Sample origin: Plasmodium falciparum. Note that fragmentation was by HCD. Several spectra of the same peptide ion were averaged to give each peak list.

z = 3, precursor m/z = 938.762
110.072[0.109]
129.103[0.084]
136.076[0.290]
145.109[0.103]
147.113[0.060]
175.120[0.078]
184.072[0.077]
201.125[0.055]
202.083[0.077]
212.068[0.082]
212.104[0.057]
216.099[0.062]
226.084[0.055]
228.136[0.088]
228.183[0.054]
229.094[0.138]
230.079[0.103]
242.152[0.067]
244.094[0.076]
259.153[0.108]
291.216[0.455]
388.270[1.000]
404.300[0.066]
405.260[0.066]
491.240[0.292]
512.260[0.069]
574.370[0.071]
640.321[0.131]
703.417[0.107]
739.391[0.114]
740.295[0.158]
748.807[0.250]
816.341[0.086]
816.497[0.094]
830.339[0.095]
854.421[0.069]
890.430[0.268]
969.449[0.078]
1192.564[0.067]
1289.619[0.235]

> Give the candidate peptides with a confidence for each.
(itraq4)-TEHQVDDNNDS(ph)DYLQIESVPK(itraq4) - 99%

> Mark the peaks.
110.072 → imm(H)
136.076 → imm(Y)
145.109 → whole tag
202.083 → int. DN-CO
228.136 → int. QV
229.094 → int. NN
230.079 → int. DN
242.152 → int. LQ
291.216 → y1+
388.270 → y2+
512.260 → b3+
574.370 → y4+
640.321 → b4+
703.417 → y5+
739.391 → b5+
740.295 → b11++
748.807 → b12-H3PO4++
816.497 → y6+
830.339 → b13-H3PO4++
854.421 → b6+
969.449 → b7+

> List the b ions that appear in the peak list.
b3, b4, b5, b6, b7 and b11.

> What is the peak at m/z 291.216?
That peak, m/z 291.216, is y1+: the last residue (K), charge 1+.

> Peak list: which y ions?
y1, y2, y4, y5 and y6.